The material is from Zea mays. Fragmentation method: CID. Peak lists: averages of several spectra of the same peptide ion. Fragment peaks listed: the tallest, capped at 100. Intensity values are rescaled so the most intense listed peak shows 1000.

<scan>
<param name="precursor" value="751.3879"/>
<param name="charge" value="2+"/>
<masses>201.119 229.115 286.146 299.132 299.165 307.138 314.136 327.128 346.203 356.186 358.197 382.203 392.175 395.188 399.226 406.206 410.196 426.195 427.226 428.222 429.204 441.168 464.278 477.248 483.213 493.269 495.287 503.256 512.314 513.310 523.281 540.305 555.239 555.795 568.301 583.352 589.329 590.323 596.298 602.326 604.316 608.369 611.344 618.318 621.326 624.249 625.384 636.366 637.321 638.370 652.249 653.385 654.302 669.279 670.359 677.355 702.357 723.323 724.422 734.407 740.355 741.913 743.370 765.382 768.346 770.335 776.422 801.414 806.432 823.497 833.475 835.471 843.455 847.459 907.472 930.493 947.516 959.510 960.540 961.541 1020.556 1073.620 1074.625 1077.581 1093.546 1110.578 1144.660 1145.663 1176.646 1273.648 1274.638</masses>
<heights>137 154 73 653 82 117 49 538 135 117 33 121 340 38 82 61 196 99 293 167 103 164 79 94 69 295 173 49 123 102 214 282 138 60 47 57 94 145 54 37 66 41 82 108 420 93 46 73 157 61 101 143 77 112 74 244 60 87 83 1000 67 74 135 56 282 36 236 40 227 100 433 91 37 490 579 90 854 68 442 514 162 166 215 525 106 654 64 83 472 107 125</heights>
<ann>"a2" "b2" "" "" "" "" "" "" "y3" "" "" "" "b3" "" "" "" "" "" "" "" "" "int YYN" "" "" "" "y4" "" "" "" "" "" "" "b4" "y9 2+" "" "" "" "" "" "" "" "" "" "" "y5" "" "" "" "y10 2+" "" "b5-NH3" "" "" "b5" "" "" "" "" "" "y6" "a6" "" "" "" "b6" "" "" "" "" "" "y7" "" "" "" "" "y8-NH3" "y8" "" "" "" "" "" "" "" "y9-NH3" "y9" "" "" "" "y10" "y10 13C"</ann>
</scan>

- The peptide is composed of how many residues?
  Its length is 12 residues.

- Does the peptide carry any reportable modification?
  Modifications to report: none.

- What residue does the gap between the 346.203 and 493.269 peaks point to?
  The gap equals 147.066 and corresponds to phenylalanine (F), which has a residue mass of 147.068.

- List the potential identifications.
  DLYYNVLQFAQK (0.99)

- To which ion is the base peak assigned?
  mz=734.407; ion=y6; description=the last 6 residues (LQFAQK), charge 1+

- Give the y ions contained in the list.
  y3, y4, y5, y6, y7, y8, y9 and y10.

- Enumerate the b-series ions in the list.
  b2, b3, b4, b5 and b6.

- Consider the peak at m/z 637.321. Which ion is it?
  m/z 637.321 represents y10 2+, namely the last 10 residues (YYNVLQFAQK), charge 2+.